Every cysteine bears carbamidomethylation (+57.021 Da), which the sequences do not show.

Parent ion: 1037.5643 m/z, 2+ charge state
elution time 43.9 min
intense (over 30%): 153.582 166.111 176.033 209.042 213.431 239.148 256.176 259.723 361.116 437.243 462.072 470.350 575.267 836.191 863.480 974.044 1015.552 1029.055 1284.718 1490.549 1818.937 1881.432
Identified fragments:
| m/z | ion |
|---|---|
| 575.267 | y5 |
| 1818.937 | y17 |
| 256.176 | b2 |
| 863.480 | b16^2 |
| 239.148 | b2-NH3 |
| 1284.718 | b12-NH3 |
| 1029.055 | precursor-NH3^2 |
Best candidate: VRPIRPPSTTPVPTPETTQ - 60%; something else - 40%
Precursor neutral mass: 2073.114 Da

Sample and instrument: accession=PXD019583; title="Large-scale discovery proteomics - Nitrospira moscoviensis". The sample derives from Nitrospira moscoviensis. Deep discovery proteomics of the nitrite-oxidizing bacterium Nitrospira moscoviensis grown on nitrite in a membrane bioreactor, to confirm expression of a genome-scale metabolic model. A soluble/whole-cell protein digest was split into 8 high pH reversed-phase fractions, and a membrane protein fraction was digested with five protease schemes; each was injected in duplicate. Sample conditions: run type: fraction series; strain: M-1; genome: NZ_CP011801.1; material: cells; medium: NOB mineral salts medium with nitrite; setting: membrane bioreactor, steady state; extract: soluble protein fraction, high pH reversed-phase fractionated; fraction: high pH fraction 6. Proteins were proteolysed with trypsin. What were the spectra measured on? Q Exactive.